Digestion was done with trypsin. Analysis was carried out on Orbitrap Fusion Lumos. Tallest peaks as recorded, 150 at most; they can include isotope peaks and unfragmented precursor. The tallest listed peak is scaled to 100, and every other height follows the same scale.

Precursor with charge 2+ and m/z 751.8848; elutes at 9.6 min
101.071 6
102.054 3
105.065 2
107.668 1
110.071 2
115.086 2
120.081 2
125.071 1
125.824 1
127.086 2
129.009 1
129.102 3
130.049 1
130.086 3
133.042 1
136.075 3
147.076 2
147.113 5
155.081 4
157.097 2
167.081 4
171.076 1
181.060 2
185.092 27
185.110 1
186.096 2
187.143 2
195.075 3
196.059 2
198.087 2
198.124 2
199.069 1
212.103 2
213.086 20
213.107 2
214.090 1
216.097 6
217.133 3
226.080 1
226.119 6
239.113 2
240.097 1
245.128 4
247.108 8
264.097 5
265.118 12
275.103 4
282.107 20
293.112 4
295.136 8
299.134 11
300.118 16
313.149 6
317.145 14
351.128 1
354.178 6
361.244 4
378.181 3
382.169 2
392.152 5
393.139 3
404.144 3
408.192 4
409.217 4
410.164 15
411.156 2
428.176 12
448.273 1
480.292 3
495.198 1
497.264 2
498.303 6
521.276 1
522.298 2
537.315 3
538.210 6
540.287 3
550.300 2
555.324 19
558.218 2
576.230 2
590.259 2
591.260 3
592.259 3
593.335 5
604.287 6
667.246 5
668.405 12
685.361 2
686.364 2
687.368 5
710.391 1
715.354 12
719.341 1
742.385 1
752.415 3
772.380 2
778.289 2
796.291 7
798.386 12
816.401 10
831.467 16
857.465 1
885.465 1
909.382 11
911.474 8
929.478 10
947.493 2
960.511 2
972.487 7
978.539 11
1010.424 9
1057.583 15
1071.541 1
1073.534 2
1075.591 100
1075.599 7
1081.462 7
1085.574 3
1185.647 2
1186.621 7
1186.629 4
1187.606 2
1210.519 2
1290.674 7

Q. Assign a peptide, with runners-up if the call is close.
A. DPSQPFYLGHTIK (99%)

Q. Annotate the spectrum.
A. y1 at 147.113 | y3 at 361.244 | y4 at 498.303 | y5 at 555.324 | y6 at 668.405 | y7 at 831.467 | y8 at 978.539 | y9 at 1075.591 | y11 at 1290.674 | b2 at 213.086 | b3 at 300.118 | b4 at 428.176 | y1-H2O at 129.102 | y1-NH3 at 130.086 | y4-H2O at 480.292 | y5-H2O at 537.315 | y9-H2O at 1057.583 | y10-H2O at 1185.647 | y10-NH3 at 1186.629 | y12-H2O++ at 685.361 | b2-H2O at 195.075 | b3-H2O at 282.107 | b4-H2O at 410.164 | a2 at 185.092 | internal SQ-H2O at 198.087 | internal QP-CO at 198.124 | internal SQ at 216.097 | internal PF-CO at 217.133 | internal QP at 226.119 | internal HT at 239.113 | internal PF at 245.128 | internal PSQ at 313.149 | internal PFY at 408.192 | internal LGHT at 409.217 | internal PFYL at 521.276 | internal PFYLGH at 715.354 | immonium Q at 101.071 | immonium H at 110.071 | immonium F at 120.081 | immonium Y at 136.075 | a2 isotope at 186.096 | b2 isotope at 214.090

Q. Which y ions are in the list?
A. y1, y3, y4, y5, y6, y7, y8, y9 and y11.

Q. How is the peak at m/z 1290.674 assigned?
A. The m/z 1290.674 peak is y11, meaning the last 11 residues (SQPFYLGHTIK), charge 1+.

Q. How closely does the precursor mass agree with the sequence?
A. The calculated m/z comes out at 751.8855, for an error of -1.0 ppm.

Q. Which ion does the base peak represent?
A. m/z 1075.591: y9, the last 9 residues (PFYLGHTIK), charge 1+.